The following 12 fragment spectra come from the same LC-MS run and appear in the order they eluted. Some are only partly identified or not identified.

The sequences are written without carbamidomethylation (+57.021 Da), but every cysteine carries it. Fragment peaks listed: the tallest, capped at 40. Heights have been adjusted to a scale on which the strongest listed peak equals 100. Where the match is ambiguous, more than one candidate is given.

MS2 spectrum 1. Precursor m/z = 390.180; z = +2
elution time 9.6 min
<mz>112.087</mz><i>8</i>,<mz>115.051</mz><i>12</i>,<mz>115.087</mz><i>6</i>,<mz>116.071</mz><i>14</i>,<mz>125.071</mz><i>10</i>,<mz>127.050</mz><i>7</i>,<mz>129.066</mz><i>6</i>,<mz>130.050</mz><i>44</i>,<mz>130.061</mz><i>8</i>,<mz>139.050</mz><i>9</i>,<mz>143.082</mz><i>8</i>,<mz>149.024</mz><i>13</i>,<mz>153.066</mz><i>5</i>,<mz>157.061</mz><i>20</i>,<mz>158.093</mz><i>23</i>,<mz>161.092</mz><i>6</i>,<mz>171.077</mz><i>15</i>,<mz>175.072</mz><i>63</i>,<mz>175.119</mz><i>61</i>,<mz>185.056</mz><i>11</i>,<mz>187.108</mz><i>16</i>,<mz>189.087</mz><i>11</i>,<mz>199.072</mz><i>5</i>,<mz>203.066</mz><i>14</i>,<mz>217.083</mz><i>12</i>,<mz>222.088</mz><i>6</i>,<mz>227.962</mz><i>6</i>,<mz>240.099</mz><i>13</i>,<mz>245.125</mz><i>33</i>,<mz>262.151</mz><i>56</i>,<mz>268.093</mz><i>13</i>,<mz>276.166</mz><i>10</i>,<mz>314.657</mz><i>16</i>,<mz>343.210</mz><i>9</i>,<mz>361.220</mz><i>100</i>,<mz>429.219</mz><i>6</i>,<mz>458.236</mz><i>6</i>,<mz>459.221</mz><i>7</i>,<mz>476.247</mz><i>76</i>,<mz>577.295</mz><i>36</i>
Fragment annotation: y1 +R (175.119), y2 +S (262.151), y3 +V (361.220), y4 +D (476.247), y5 +T (577.295), b2 +DS (203.066), y1-NH3 (158.093), y2-NH3 (245.125), y3-H2O (343.210), y4-H2O (458.236), y4-NH3 (459.221), b2-H2O (185.056), a2 (175.072), internal ST-CO (161.092), internal ST-H2O (171.077), internal VS (187.108), internal ST (189.087), internal TD-H2O (199.072), internal TD (217.083), R-NH3 immonium (112.087)
Best hit: DSTDVSR
Conf.: 99%
Other contenders: none

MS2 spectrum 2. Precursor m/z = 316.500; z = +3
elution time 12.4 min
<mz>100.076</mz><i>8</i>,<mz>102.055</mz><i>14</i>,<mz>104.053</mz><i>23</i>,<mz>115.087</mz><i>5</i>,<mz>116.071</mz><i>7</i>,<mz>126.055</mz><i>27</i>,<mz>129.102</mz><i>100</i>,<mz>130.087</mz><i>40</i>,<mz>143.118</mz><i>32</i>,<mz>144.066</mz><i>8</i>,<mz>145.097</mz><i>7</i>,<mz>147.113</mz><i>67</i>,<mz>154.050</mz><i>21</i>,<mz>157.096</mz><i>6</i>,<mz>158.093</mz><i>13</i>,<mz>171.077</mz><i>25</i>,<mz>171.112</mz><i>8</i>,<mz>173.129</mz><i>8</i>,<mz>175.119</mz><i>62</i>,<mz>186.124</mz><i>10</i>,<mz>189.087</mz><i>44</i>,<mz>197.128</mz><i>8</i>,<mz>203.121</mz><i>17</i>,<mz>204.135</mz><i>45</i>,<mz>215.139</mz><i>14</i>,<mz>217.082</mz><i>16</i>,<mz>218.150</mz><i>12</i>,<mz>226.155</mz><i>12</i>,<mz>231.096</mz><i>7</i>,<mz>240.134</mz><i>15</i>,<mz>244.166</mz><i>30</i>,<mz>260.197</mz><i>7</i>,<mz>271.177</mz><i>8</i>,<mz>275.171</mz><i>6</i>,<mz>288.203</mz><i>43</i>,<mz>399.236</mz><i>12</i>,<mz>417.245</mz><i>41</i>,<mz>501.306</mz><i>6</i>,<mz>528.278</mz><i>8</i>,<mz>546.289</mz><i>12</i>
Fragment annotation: y1 +K (147.113), y2 +P (244.166), y4 +EK (501.306), y1-H2O (129.102), y1-NH3 (130.087), y2-H2O (226.155), a2 (203.121), E immonium (102.055), M immonium (104.053)
Best hit: MVTDEKPK
Conf.: 75%
Other contenders: SNSLEELR (prob. 10%)

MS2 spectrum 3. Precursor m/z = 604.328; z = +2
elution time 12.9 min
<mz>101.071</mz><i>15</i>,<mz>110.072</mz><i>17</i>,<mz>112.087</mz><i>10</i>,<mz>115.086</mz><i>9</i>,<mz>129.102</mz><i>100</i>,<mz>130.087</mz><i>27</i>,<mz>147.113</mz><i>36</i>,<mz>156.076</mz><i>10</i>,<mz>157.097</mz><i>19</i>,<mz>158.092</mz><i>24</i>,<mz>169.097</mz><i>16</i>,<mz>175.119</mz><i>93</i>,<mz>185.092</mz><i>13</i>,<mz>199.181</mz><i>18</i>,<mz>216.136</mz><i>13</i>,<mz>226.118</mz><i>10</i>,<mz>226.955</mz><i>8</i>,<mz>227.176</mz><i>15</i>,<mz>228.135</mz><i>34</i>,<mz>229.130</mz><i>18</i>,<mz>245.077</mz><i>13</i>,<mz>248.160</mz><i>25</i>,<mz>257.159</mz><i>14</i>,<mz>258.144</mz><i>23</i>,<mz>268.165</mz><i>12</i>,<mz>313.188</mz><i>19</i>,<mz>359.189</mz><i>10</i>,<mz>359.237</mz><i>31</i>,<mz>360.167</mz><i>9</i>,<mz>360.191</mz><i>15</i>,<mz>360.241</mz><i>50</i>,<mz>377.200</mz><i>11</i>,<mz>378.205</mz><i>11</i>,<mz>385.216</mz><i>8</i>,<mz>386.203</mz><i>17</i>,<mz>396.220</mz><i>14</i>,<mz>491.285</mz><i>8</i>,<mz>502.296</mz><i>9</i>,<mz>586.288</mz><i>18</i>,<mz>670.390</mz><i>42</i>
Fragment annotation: y1 +K (147.113), y4 +VQQ (502.296), y6 +PA (670.390), y1-H2O (129.102), y1-NH3 (130.087), y2-H2O (257.159), y2-NH3 (258.144), y3-H2O (385.216), y3-NH3 (386.203), Q immonium (101.071)
Best hit: (pyro)-QNPSKPAVQQK
Conf.: 90%
Other contenders: none
Source protein: Transcription factor BTF3 (uncNacbeta, Q9VPR2)
Position in protein: 255-265

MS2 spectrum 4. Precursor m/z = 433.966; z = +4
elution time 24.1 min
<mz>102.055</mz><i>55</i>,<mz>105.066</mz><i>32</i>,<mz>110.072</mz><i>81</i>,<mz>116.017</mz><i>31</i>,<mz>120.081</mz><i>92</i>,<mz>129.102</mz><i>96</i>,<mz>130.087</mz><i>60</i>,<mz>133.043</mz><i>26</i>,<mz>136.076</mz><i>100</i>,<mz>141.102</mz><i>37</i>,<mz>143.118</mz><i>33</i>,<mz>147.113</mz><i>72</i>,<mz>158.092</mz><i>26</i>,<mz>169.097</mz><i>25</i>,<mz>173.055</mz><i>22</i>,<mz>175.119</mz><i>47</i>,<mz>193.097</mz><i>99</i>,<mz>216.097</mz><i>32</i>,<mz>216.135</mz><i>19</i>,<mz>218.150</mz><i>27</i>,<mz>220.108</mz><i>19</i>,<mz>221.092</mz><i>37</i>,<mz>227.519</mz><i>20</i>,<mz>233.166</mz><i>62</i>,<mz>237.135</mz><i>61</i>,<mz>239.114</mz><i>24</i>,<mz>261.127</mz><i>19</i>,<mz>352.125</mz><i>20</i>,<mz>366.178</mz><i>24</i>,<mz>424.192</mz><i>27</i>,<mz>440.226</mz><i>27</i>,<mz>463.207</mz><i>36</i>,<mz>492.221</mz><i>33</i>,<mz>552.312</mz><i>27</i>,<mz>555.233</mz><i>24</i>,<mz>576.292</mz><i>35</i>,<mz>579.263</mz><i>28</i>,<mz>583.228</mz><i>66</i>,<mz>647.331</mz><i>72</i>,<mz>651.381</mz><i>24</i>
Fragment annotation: y1 +K (147.113), y2 +A (218.150), b2 +VH (237.135), b3 +E (366.178), b5 +GC (583.228), y1-H2O (129.102), y1-NH3 (130.087), a5 (555.233), internal ATHN (424.192), E immonium (102.055), H immonium (110.072), C(cam) immonium (133.043)
Best hit: VHEGCVEPATHNALAK
Conf.: 90%
Other contenders: none
Source protein: Clathrin heavy chain (Chc, P29742)
Position in protein: 867-882

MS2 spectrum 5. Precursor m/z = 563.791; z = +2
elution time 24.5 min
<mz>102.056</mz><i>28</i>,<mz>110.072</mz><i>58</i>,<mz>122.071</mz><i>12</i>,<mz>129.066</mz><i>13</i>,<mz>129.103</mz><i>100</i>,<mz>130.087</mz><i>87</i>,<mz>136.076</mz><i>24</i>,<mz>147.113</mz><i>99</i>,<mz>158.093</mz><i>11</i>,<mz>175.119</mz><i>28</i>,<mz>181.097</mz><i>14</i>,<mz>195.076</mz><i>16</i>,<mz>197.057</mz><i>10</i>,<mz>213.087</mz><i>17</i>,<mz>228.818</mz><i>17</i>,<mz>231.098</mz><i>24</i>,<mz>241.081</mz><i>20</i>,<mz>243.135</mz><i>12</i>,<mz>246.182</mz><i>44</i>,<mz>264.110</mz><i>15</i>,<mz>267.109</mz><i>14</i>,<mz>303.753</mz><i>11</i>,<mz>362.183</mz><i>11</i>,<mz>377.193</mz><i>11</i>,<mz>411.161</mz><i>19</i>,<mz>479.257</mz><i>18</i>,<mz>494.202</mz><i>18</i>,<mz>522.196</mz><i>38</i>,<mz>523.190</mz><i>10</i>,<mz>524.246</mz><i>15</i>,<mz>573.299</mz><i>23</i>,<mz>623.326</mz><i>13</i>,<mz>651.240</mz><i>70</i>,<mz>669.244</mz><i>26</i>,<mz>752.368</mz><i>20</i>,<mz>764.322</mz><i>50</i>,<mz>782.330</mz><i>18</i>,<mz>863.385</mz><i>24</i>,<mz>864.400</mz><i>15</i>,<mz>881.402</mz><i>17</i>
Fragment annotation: y1 +K (147.113), y2 +V (246.182), b6 (669.244), b7 +L (782.330), b8 +V (881.402), y1-H2O (129.103), y1-NH3 (130.087), b2-H2O (241.081), b5-H2O (522.196), b6-H2O (651.240), b7-H2O (764.322), b8-H2O (863.385), a1 (102.056), a2 (231.098), internal EL (243.135), internal HE (267.109), internal EGSH (411.161), H immonium (110.072)
Best hit: EEGSHELVVK
Conf.: 90%
Other contenders: none

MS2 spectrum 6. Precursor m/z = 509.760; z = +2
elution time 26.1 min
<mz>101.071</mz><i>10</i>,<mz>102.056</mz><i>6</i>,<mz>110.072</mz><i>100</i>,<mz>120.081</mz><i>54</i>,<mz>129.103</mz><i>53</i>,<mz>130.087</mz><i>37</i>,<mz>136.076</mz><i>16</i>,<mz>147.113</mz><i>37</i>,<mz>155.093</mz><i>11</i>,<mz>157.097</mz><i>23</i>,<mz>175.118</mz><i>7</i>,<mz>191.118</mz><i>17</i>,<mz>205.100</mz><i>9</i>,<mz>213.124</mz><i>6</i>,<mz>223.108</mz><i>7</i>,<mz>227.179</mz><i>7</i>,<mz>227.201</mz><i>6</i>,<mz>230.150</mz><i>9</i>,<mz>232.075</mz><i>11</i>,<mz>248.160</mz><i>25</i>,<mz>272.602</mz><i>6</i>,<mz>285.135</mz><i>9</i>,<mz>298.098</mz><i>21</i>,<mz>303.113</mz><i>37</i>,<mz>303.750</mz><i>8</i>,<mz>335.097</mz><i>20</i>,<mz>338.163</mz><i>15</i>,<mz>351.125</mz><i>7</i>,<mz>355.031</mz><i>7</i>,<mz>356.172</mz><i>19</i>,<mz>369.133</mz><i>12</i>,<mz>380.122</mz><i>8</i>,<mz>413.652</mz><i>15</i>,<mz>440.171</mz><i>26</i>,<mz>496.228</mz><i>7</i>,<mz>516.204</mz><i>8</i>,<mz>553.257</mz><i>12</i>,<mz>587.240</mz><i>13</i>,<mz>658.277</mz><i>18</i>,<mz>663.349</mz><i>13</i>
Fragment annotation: y1 +K (147.113), y2 +T (248.160), y6 (663.349), b3 +AFH (356.172), b4 +C (516.204), b5 +A (587.240), b6 +A (658.277), y1-H2O (129.103), y1-NH3 (130.087), y2-H2O (230.150), b3-H2O (338.163), a2 (191.118), internal CA (232.075), internal FH (285.135), internal HC (298.098), internal CAA (303.113), internal HCA (369.133), internal HCAA (440.171), H immonium (110.072), F immonium (120.081)
Best hit: AFHCAAITK
Conf.: 99%
Other contenders: none
Source protein: transketolase (Tkt, Q9VHN7)
Position in protein: 226-234

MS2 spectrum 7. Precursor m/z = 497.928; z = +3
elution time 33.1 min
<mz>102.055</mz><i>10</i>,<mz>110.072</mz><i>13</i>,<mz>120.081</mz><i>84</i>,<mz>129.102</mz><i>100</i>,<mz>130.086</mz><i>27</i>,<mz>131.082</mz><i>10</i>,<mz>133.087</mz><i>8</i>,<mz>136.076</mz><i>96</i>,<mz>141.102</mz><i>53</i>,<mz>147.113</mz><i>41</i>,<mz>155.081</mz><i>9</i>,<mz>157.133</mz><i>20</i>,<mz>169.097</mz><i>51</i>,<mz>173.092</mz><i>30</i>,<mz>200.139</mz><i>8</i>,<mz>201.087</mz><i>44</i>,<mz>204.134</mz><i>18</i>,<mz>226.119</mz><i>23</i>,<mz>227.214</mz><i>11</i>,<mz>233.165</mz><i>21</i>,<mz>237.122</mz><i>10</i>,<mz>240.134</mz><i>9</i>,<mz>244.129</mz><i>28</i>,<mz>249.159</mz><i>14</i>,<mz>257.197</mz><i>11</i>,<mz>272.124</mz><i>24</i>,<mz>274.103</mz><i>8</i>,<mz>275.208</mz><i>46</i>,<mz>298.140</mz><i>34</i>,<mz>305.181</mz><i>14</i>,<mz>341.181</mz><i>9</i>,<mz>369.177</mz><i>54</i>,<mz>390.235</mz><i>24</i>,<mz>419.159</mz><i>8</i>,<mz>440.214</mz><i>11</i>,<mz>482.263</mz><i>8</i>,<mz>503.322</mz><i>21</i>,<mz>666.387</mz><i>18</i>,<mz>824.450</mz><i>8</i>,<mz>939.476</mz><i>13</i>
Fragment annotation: y1 +K (147.113), y2 +K (275.208), y3 +D (390.235), y4 +I (503.322), y5 +Y (666.387), y7 +GT (824.450), y8 +D (939.476), b2 +AP (169.097), b3 +A (240.134), b4 +E (369.177), b5 +A (440.214), y1-H2O (129.102), y1-NH3 (130.086), y2-H2O (257.197), a2 (141.102), a4 (341.181), internal AE-CO (173.092), internal AE (201.087), internal DK (244.129), internal AEA (272.124), internal DGT (274.103), internal PAE (298.140), internal PAEAI (482.263), E immonium (102.055), Y immonium (136.076)
Best hit: APAEAIDGTYIDKK
Conf.: 99%
Other contenders: none

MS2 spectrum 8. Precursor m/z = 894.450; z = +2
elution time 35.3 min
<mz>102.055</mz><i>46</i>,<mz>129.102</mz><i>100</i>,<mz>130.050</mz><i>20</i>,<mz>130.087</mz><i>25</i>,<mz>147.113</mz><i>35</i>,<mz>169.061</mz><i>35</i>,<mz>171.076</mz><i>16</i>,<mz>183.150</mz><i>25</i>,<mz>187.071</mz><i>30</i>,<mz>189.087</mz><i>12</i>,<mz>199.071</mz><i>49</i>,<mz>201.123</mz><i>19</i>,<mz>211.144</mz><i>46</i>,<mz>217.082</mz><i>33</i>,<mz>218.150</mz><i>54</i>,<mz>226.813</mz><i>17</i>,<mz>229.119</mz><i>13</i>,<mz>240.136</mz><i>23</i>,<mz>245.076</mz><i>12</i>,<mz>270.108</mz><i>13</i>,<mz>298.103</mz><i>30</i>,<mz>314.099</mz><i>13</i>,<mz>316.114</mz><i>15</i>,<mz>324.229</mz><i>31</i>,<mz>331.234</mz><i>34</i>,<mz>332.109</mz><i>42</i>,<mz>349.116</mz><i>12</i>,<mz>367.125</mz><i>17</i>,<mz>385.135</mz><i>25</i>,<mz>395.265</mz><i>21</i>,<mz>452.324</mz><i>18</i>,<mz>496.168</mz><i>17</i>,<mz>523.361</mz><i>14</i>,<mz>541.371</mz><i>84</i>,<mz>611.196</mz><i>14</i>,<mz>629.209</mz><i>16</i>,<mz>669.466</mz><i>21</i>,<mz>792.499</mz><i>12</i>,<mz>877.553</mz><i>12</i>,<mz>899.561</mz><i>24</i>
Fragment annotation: y1 +K (147.113), y2 +A (218.150), y3 +I (331.234), y5 +PI (541.371), y6 +K (669.466), y8 +TE (899.561), b2 +EG (187.071), b3 +E (316.114), y1-H2O (129.102), y1-NH3 (130.087), y2-NH3 (201.123), b2-H2O (169.061), b3-H2O (298.103), b4-H2O (385.135), b6-H2O (629.209), a1 (102.055), internal PI-CO (183.150), internal ES-CO (189.087), internal ES-H2O (199.071), internal PI (211.144), internal ES (217.082), internal DL (229.119), internal ED (245.076), internal SED-H2O (314.099), internal PII (324.229), internal SED (332.109), internal PIIA (395.265), internal KPII (452.324)
Best hit: EGESEDLETEKPIIAK
Conf.: 99%
Other contenders: none
Source protein: Bent, isoform F (bt, D1YSG0)
Position in protein: 3673-3688

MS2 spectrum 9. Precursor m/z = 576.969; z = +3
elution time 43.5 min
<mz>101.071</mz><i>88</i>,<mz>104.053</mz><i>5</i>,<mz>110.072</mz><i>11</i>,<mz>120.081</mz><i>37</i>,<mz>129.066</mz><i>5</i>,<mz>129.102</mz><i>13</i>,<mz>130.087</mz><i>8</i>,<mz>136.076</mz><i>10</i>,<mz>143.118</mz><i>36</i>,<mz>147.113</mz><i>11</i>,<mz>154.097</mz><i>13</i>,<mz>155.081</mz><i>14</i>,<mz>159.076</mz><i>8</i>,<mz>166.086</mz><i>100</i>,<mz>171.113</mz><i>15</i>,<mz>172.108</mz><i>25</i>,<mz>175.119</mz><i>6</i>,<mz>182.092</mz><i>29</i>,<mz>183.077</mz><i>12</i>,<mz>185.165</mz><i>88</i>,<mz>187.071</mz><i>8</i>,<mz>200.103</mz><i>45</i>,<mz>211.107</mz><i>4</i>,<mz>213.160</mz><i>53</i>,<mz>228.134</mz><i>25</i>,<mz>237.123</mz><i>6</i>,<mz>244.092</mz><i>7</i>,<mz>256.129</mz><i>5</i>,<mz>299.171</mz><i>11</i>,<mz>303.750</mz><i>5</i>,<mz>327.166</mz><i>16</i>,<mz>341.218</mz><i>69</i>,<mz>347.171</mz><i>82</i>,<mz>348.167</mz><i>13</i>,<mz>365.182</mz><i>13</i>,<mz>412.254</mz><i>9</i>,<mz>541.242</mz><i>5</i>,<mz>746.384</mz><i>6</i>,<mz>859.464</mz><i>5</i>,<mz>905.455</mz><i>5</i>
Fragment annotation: y1 +K (147.113), b2 +AV (171.113), y1-H2O (129.102), y1-NH3 (130.087), y6-NH3++ (347.171), a2 (143.118), Q immonium (101.071), H immonium (110.072), Y immonium (136.076)
Best hit: AVADQAGIVGHYVETAK
Conf.: 60%
Other contenders: none

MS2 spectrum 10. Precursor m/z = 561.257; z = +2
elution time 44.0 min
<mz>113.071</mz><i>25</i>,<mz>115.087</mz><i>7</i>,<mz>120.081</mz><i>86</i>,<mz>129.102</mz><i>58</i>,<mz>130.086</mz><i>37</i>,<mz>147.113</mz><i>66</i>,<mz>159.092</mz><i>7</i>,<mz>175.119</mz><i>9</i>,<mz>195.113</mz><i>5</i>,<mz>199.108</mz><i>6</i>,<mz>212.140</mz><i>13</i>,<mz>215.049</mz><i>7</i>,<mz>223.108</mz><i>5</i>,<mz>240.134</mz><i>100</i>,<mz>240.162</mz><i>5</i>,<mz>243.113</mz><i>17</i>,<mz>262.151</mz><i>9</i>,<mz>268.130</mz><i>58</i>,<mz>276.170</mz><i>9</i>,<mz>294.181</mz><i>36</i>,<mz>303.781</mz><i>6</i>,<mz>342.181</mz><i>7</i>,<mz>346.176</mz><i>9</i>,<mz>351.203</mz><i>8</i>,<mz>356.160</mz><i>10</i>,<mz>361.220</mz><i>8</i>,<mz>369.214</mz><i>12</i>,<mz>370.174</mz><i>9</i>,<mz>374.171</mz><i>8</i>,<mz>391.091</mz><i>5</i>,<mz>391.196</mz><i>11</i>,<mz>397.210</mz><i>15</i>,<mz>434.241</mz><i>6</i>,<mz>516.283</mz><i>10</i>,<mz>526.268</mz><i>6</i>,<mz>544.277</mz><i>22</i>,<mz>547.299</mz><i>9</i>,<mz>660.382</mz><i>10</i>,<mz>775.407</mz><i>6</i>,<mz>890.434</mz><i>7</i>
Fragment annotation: y1 +R (175.119), y2 +S (262.151), y3 +V (361.220), y4 +W (547.299), y5 +L (660.382), y6 +D (775.407), y7 +D (890.434), W immonium (159.092)
Best hit: ACDDLWVSR
Conf.: 90%
Other contenders: none
Source protein: Glutamine synthetase 1, mitochondrial (Gs1, P20477)
Position in protein: 250-258

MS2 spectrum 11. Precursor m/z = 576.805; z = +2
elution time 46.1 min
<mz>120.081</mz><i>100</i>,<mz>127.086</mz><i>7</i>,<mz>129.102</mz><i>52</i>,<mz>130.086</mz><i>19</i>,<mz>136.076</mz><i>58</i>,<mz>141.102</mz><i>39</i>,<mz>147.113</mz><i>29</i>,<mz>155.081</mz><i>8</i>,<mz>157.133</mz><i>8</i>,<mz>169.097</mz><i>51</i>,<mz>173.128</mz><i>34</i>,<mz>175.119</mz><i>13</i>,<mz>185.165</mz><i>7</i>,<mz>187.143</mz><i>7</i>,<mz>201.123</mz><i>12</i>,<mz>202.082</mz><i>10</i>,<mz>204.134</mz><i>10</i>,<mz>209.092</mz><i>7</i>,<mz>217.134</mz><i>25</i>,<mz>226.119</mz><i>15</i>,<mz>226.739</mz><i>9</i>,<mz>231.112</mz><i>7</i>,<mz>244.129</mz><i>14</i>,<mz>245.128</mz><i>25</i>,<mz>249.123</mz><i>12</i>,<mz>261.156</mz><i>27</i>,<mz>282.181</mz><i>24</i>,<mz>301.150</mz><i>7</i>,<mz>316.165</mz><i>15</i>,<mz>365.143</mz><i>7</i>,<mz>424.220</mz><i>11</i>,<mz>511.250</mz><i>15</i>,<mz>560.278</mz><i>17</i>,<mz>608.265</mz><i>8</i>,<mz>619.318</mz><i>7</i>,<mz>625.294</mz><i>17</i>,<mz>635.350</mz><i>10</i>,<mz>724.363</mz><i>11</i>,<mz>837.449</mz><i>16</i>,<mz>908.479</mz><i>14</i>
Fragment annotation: y1 +K (147.113), y2 +N (261.156), y3 +Y (424.220), y4 +S (511.250), y5 +N (625.294), y6 +V (724.363), y7 +L (837.449), y8 +A (908.479), b2 +FP (245.128), b3 +A (316.165), y1-H2O (129.102), y1-NH3 (130.086), y2-NH3 (244.129), y5-NH3 (608.265), a2 (217.134), internal PA-CO (141.102), internal PA (169.097), internal NS (202.082), internal PAL (282.181), internal VNS (301.150), internal NSY (365.143), F immonium (120.081), Y immonium (136.076)
Best hit: FPALVNSYNK
Conf.: 99%
Other contenders: none

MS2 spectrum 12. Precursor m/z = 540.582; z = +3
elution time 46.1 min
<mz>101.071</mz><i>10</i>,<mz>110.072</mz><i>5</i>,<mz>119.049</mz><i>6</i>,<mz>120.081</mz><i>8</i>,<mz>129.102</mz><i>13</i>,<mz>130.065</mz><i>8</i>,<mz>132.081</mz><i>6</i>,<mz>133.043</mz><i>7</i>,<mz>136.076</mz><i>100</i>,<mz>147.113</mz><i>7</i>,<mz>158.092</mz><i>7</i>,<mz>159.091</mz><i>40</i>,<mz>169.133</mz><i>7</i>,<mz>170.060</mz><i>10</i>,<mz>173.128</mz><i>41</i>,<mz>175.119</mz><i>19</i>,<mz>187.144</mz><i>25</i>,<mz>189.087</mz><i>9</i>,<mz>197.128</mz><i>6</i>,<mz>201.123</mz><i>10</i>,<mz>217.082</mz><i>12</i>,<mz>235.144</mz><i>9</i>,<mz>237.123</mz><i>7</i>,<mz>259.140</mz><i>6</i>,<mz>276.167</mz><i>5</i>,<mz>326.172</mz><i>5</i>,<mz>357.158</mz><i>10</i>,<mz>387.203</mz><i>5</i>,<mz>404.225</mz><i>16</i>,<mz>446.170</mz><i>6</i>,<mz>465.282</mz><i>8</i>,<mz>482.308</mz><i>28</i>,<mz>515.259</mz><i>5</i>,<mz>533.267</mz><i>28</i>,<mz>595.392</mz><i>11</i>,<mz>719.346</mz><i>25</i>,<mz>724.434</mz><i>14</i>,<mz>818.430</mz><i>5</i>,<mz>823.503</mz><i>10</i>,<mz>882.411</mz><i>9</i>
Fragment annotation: y1 +R (175.119), y2 +T (276.167), y3 +Q (404.225), y4 +E (533.267), y5 +W (719.346), y6 +Y (882.411), b2 +TV (201.123), y1-NH3 (158.092), y2-NH3 (259.140), y3-NH3 (387.203), y4-H2O (515.259), a2 (173.128), internal SE-CO (189.087), internal SE (217.082), Q immonium (101.071), Y immonium (136.076), W immonium (159.091)
Best hit: TVSEYSAYWEQTR
Conf.: 99%
Other contenders: none

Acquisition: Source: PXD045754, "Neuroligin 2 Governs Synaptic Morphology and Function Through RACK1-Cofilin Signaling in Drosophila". The material is from Drosophila melanogaster. Recorded for this sample: extract: affinity pull-down. Cleaved with trypsin. For these measurements the instrument was Q Exactive and fragmentation was done by HCD.